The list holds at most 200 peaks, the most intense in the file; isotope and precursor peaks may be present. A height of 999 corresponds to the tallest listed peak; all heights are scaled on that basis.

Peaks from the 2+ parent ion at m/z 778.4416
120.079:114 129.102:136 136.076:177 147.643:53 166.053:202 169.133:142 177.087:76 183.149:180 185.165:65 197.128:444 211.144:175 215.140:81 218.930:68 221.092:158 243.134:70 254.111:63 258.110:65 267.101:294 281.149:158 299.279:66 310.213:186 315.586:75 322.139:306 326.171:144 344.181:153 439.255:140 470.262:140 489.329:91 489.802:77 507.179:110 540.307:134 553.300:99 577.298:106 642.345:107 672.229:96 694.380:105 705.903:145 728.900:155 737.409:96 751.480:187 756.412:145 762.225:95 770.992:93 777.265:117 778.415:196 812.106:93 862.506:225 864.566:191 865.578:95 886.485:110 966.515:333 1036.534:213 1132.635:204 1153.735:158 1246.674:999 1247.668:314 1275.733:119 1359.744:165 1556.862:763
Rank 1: VPLPINDLKEGVYV
Certainty: probable, 90%
Lower-ranked matches: nothing close
Modified residues: none | Elemental formula: C73H118N16O21 | Calculated mass: 1554.8657 Da | Precursor mass error: +1.9 ppm | Share of listed intensity explained: 35% | Protein match: Epsilon-sarcoglycan (SGCE, O43556) | Residues: 211-224 | Protein's organism: Homo sapiens
Fragment ions: 281.149 = y2, 694.380 = y6, 1036.534 = y9, 1246.674 = y11, 1359.744 = y12, 728.900 = y13++, 197.128 = b2, 310.213 = b3, 862.506 = b8, 1275.733 = b12, 169.133 = a2, 553.300 = internal-PINDL, 136.076 = imm(Y), 1247.668 = y11 isotope

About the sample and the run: Sample organism: Homo sapiens. Conditions of this sample: strain: C1R.B*07:02; material: B-lymphoblastoid cells; genotype: transfected with HLA-B*07:02; treatment: uninfected; extract: HLA class I peptides immunopurified with W6/32 antibody; fraction: pool 7. Proteolytic digestion was not part of the sample preparation. Spectra were acquired on Q Exactive.